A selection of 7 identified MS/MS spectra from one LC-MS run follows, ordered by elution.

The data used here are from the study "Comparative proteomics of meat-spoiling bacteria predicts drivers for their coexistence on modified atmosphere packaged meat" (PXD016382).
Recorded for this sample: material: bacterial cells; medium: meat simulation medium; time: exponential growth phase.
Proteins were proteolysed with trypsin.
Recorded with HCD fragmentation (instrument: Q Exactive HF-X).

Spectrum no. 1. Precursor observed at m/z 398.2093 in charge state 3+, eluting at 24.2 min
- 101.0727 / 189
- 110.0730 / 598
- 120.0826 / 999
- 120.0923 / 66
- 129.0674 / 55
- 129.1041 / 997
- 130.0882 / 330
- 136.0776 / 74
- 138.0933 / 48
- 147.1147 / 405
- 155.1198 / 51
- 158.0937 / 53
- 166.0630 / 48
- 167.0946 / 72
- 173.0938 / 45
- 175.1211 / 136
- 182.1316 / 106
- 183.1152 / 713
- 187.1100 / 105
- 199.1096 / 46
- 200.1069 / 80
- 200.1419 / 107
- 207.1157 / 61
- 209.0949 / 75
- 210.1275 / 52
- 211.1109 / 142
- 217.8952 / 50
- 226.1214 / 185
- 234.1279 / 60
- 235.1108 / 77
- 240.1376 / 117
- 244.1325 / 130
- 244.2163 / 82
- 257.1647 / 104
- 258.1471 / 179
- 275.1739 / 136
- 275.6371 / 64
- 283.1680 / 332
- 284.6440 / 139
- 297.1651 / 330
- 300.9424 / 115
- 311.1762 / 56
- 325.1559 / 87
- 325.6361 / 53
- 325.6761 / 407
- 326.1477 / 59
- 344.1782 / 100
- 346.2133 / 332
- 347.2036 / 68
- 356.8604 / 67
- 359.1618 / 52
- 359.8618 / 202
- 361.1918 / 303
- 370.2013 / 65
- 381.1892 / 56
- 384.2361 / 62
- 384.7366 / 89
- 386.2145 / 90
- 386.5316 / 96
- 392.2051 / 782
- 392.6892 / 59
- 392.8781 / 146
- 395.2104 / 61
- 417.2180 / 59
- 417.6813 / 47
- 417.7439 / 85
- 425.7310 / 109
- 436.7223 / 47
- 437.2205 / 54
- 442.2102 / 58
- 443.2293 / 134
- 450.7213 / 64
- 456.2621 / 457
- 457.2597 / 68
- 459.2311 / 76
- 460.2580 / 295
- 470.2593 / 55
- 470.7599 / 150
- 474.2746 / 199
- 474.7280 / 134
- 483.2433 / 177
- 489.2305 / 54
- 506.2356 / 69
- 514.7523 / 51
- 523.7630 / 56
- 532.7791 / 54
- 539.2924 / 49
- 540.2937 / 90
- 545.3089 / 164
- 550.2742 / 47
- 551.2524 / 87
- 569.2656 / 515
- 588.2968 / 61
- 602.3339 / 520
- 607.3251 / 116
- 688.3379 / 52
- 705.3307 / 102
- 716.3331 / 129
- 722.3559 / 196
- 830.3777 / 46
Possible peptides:
1. QVDKDFNAQK | 99%
Modifications: none | Monoisotopic mass: 1191.5884 Da | Protein match: Foldase protein PrsA (prsA, A0AAW9K647) | Precursor neutral mass: 1191.606 Da
Interpreted peaks: [(101.0727, "a1"), (120.0826, "immonium F"), (129.1041, "y1-H2O"), (130.0882, "y1-NH3"), (138.0933, "y2^2"), (147.1147, "y1"), (200.1419, "a2"), (210.1275, "b2-H2O"), (211.1109, "b2-NH3"), (257.1647, "y2-H2O"), (258.1471, "y2-NH3"), (275.1739, "y2"), (284.6440, "b5-H2O^2"), (325.1559, "b3-H2O"), (346.2133, "y3"), (359.1618, "internal DKD"), (392.2051, "precursor-H2O^3"), (417.2180, "y7-NH3^2"), (425.7310, "y7^2"), (443.2293, "y4-NH3"), (450.7213, "b8-H2O^2"), (460.2580, "y4"), (474.7280, "y8-NH3^2"), (483.2433, "y8^2"), (514.7523, "b9-H2O^2"), (532.7791, "y9^2"), (569.2656, "b5-NH3"), (607.3251, "y5"), (705.3307, "y6-NH3"), (716.3331, "b6-NH3"), (722.3559, "y6"), (830.3777, "b7-NH3")]

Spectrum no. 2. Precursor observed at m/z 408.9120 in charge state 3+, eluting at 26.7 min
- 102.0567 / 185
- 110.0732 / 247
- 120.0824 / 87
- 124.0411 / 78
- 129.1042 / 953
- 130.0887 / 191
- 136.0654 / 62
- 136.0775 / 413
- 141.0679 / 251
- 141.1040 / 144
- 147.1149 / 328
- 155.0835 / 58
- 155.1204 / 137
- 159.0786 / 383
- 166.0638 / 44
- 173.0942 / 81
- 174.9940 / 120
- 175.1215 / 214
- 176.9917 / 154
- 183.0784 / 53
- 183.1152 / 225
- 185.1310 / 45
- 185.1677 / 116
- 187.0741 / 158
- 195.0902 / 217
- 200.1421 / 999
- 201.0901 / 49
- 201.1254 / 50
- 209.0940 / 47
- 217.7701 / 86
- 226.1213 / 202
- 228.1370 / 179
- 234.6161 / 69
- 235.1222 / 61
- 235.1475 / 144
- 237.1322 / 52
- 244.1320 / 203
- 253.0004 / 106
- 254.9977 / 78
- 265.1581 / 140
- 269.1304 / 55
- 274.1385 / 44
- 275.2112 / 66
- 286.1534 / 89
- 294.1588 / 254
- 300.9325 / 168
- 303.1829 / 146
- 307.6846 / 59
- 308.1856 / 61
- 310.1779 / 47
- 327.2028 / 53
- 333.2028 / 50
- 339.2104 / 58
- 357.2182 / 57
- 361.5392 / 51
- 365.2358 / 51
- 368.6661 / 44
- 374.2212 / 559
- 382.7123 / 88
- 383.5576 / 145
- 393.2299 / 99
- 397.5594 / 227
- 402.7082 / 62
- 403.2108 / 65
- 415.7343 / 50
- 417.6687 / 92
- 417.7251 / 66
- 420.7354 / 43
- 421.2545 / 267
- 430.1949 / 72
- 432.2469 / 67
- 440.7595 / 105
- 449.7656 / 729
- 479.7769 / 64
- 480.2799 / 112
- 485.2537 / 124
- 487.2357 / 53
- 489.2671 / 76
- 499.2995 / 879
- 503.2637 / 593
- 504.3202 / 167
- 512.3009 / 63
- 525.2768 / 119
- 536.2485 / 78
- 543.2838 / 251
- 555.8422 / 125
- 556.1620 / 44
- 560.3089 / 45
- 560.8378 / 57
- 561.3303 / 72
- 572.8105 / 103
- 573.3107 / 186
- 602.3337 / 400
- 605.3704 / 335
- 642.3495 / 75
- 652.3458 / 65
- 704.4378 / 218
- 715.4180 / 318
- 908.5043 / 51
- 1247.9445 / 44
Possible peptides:
1. NLVGHVTGATKK | 99%
Modifications: none | Monoisotopic mass: 1223.6986 Da | Protein match: DUF948 domain-containing protein (RAK27_06810, A0AAW9JXK2) | Precursor neutral mass: 1223.714 Da
Interpreted peaks: [(110.0732, "immonium H"), (129.1042, "y1-H2O"), (130.0887, "y1-NH3"), (147.1149, "y1"), (200.1421, "a2"), (228.1370, "b2"), (275.2112, "y2"), (294.1588, "internal VGH"), (310.1779, "b3-NH3"), (327.2028, "b3"), (333.2028, "y10^3"), (393.2299, "internal VGHV"), (421.2545, "y8^2"), (440.7595, "y9-H2O^2"), (449.7656, "y9^2"), (499.2995, "y10^2"), (504.3202, "y5"), (555.8422, "y11^2"), (605.3704, "y6"), (704.4378, "y7")]

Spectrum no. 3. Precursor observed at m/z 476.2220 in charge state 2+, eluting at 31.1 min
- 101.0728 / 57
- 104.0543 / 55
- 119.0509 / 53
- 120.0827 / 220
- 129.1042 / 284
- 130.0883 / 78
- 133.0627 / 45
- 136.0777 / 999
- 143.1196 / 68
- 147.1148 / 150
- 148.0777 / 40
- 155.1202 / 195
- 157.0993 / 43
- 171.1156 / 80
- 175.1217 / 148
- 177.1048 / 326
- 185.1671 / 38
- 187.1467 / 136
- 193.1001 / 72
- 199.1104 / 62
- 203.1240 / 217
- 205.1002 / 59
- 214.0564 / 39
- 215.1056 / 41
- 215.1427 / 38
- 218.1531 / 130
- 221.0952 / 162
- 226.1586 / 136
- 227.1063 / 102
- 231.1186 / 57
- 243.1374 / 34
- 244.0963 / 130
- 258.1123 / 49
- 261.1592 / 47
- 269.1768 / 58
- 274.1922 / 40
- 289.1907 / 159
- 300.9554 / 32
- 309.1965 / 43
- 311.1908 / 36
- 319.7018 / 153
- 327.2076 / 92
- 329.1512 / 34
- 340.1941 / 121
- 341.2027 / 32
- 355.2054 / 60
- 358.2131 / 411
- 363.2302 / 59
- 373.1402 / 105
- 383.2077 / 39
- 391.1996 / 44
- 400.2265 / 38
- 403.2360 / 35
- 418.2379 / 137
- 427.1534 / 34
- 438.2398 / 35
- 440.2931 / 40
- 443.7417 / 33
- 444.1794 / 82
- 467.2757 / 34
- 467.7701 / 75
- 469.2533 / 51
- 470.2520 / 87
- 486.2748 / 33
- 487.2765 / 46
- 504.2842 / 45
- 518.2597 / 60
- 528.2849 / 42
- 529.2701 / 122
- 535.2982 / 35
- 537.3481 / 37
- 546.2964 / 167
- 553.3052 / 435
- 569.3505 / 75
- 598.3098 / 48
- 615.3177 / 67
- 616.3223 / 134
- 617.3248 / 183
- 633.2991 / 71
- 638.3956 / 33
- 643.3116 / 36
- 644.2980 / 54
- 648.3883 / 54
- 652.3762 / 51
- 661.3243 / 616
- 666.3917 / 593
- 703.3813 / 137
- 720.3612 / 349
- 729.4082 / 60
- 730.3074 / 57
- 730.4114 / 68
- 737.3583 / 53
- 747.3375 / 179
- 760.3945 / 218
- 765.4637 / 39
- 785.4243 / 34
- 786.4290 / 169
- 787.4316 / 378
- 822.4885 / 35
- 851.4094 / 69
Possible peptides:
1. GFNDDEVR | 90%
Modifications: none | Monoisotopic mass: 950.4094 Da | Protein match: Cation-translocating P-type ATPase (RAK27_03330, A0AAW9JVL0) | Precursor neutral mass: 950.429 Da
Interpreted peaks: [(120.0827, "immonium F"), (175.1217, "y1"), (177.1048, "a2"), (205.1002, "b2"), (274.1922, "y2"), (403.2360, "y3"), (518.2597, "y4"), (633.2991, "y5"), (730.3074, "y6-NH3"), (747.3375, "y6")]
Probably co-isolated: YGIEQPGGK/2 at m/z 474.75, with y1 147.1148, b2 221.0952, y3 261.1592, y4 358.2131, y5 486.2748, y6 615.3177, y8 785.4243

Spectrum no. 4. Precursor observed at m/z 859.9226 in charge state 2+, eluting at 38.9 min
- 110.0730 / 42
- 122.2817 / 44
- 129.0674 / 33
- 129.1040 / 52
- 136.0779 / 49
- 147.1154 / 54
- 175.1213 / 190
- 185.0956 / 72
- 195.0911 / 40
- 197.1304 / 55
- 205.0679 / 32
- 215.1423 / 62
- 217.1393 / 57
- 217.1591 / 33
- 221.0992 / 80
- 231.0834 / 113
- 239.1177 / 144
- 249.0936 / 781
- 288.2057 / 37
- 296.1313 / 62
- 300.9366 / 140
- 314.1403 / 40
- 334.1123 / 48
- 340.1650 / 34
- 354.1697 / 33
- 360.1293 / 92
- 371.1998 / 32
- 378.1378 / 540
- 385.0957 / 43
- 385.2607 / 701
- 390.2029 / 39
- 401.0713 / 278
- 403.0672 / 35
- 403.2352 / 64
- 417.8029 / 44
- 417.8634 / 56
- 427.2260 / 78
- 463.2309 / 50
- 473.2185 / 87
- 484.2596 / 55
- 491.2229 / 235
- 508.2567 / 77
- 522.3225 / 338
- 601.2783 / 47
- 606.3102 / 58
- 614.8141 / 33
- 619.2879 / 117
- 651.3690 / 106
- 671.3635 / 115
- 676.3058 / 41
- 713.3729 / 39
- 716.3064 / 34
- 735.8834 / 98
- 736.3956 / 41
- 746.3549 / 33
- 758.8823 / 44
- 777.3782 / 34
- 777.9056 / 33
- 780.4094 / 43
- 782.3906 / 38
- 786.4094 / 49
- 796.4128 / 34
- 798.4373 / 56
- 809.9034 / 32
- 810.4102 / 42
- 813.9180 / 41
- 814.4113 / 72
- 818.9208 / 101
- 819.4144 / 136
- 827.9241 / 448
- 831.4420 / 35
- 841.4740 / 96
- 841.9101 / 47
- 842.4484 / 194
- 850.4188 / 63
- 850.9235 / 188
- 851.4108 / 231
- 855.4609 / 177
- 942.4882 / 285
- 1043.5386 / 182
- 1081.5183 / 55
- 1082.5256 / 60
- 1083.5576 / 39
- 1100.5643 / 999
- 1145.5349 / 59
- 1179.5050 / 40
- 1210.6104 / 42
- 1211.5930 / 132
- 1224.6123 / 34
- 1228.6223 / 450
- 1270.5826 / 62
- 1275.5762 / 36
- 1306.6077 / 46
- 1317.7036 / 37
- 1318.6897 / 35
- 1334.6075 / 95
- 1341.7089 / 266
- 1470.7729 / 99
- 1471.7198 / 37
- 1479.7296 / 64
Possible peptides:
1. M[Oxidation]TELQGTSGFEHPIR | 99%
Modifications: oxidation on M1 | Monoisotopic mass: 1717.8094 Da | Protein match: Glutamyl aminopeptidase (pepA, A0AAW9KAD4) | Precursor neutral mass: 1717.831 Da
Interpreted peaks: [(110.0730, "immonium H"), (175.1213, "y1"), (185.0956, "b2-CH4SO"), (221.0992, "a2"), (231.0834, "b2-H2O"), (249.0936, "b2"), (288.2057, "y2"), (314.1403, "b3-CH4SO"), (360.1293, "b3-H2O"), (371.1998, "internal ELQ"), (378.1378, "b3"), (385.2607, "y3"), (427.2260, "b4-CH4SO"), (463.2309, "y8-NH3^2"), (473.2185, "b4-H2O"), (491.2229, "b4"), (522.3225, "y4"), (601.2783, "b5-H2O"), (614.8141, "y11^2"), (619.2879, "b5"), (651.3690, "y5"), (671.3635, "y12^2"), (676.3058, "b6"), (735.8834, "y13^2"), (786.4094, "y14^2"), (798.4373, "y6"), (827.9241, "precursor-CH4SO^2"), (850.9235, "precursor-H2O^2"), (851.4108, "precursor-NH3^2"), (855.4609, "y7"), (942.4882, "y8"), (1043.5386, "y9"), (1100.5643, "y10"), (1179.5050, "b11-H2O"), (1210.6104, "y11-H2O"), (1211.5930, "y11-NH3"), (1228.6223, "y11"), (1270.5826, "b12-CH4SO"), (1341.7089, "y12")]

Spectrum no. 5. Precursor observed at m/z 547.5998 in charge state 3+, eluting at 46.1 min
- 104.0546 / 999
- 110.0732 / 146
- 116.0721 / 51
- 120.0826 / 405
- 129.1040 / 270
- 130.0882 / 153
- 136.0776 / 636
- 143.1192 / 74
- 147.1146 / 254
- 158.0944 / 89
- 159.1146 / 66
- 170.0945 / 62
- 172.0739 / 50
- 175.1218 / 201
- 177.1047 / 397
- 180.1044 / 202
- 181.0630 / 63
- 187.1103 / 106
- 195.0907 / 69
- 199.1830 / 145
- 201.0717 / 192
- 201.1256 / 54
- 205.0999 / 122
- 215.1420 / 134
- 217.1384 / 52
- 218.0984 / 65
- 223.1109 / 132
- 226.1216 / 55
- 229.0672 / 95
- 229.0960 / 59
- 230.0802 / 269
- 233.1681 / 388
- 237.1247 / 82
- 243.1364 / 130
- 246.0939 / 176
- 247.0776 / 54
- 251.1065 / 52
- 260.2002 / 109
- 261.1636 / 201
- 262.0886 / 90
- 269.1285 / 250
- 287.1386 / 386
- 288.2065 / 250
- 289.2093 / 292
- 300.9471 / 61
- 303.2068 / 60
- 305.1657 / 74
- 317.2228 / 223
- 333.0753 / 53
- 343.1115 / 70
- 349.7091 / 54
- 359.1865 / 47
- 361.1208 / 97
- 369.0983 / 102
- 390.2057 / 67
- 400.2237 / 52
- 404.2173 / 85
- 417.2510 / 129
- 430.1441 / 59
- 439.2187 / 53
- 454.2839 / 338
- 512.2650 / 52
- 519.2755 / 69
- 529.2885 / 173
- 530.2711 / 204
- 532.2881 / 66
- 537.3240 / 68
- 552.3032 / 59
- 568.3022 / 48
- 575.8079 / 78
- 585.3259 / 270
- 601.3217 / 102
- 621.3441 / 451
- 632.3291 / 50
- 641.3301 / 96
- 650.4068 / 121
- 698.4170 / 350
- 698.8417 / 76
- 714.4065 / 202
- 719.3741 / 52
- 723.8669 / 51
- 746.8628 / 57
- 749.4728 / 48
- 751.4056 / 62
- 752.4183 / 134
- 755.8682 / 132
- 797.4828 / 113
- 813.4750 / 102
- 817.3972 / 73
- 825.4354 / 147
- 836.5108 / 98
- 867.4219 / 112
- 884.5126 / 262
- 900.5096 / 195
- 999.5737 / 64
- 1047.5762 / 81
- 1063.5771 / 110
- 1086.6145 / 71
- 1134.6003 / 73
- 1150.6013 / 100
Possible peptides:
1. MNNMSYSVLM[Oxidation]HGLK | 85%
2. MNNM[Oxidation]SYSVLMHGLK | 10%
Localization is not certain.
Modifications: oxidation on M10 | Monoisotopic mass: 1639.7521 Da | Precursor neutral mass: 1639.778 Da
Interpreted peaks (first sequence): [(104.0546, "immonium M"), (110.0732, "immonium H"), (129.1040, "y1-H2O"), (130.0882, "y1-NH3"), (136.0776, "immonium Y"), (147.1146, "y1"), (159.1146, "y3^2"), (218.0984, "a2"), (229.0672, "b2-NH3"), (246.0939, "b2"), (260.2002, "y2"), (317.2228, "y3"), (343.1115, "b3-NH3"), (454.2839, "y4"), (532.2881, "y9^2"), (537.3240, "y5-CH4SO"), (575.8079, "y10^2"), (601.3217, "y5"), (632.3291, "y11-H2O^2"), (641.3301, "y11^2"), (650.4068, "y6-CH4SO"), (714.4065, "y6"), (746.8628, "y13-NH3^2"), (749.4728, "y7-CH4SO"), (813.4750, "y7"), (836.5108, "y8-CH4SO"), (900.5096, "y8"), (999.5737, "y9-CH4SO"), (1063.5771, "y9"), (1086.6145, "y10-CH4SO"), (1150.6013, "y10")]

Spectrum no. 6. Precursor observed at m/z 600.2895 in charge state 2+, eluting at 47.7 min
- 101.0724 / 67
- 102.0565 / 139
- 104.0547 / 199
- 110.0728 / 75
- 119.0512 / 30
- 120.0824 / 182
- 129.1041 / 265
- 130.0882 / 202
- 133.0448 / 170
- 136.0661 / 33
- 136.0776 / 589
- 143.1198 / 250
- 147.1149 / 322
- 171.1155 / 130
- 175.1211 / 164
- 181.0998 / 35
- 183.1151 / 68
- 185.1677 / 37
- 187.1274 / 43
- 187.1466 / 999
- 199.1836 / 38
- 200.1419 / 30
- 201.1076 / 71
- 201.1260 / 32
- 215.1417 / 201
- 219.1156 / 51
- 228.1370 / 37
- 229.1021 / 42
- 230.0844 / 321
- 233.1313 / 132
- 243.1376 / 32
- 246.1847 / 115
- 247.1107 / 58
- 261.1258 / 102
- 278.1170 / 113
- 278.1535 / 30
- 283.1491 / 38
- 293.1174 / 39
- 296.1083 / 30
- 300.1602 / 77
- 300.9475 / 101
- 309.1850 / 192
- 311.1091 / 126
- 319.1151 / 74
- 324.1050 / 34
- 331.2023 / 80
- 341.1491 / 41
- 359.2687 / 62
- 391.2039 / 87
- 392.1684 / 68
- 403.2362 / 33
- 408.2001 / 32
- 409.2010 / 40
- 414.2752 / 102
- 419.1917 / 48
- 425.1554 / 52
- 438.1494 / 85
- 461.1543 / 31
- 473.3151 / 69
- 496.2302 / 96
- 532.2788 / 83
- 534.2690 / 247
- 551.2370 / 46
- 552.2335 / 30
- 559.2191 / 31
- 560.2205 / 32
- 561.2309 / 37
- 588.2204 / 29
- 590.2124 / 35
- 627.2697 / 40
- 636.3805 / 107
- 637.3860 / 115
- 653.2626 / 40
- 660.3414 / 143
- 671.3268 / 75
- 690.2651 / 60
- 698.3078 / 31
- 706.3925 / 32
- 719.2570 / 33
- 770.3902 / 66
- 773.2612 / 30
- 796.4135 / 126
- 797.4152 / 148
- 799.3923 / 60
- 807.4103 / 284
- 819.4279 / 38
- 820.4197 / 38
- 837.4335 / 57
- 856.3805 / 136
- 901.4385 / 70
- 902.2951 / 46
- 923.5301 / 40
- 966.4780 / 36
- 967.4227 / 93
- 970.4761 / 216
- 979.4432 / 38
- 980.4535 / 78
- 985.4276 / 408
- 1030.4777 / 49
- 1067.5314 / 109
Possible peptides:
1. TIEGTAMSMMK | 90%
Modifications: none | Monoisotopic mass: 1198.5396 Da | Precursor neutral mass: 1198.564 Da
Interpreted peaks: [(102.0565, "immonium E"), (104.0547, "immonium M"), (129.1041, "y1-H2O"), (130.0882, "y1-NH3"), (147.1149, "y1"), (187.1466, "a2"), (215.1417, "b2"), (261.1258, "y2-NH3"), (278.1535, "y2"), (300.1602, "internal IEG"), (341.1491, "y6-NH3^2"), (392.1684, "y3-NH3"), (409.2010, "y3"), (496.2302, "y4"), (627.2697, "y5"), (698.3078, "y6"), (856.3805, "y8"), (967.4227, "y9-H2O"), (985.4276, "y9")]

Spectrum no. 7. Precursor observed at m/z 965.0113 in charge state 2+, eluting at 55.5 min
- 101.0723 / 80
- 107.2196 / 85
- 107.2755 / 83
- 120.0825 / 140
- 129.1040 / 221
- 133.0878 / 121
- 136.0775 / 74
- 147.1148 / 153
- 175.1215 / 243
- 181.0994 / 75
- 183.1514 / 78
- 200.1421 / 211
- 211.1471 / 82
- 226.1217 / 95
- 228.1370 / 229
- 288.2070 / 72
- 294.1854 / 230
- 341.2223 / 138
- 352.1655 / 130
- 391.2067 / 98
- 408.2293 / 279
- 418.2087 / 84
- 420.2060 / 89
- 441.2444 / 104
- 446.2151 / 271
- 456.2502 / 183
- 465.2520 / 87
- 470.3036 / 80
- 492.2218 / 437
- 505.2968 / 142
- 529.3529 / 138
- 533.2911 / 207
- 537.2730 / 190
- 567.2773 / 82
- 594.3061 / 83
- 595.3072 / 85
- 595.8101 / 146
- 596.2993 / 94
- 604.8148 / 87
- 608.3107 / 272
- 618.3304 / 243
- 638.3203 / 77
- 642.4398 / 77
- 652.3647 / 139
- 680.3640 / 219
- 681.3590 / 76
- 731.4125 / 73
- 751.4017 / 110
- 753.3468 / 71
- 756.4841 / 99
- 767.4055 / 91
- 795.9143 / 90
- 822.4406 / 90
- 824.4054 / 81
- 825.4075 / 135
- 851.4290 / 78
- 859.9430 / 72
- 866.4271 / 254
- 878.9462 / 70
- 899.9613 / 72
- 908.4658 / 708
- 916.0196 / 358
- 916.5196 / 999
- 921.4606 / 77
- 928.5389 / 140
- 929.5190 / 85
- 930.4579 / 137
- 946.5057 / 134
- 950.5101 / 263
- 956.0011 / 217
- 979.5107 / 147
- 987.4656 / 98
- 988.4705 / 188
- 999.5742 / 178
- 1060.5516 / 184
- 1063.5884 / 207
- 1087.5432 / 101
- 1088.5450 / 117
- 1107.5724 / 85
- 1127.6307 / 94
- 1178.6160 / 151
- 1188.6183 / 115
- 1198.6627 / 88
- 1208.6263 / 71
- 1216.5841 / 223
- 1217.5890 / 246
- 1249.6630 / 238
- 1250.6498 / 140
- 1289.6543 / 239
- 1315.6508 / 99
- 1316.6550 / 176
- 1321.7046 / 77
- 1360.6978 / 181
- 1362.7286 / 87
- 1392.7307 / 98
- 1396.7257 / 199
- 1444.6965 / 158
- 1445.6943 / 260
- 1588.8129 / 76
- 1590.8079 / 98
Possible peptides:
1. NLLDLATQNSQISLNER | 90%
Modifications: none | Monoisotopic mass: 1927.9963 Da | Protein match: UvrABC system protein C (uvrC, A0AAW9JQI7) | Precursor neutral mass: 1928.008 Da
Interpreted peaks: [(101.0723, "immonium Q"), (175.1215, "y1"), (200.1421, "a2"), (228.1370, "b2"), (341.2223, "b3"), (418.2087, "y3"), (456.2502, "b4"), (618.3304, "y5"), (731.4125, "y6"), (946.5057, "y8"), (1060.5516, "y9"), (1188.6183, "y10"), (1289.6543, "y11"), (1360.6978, "y12"), (1588.8129, "y14")]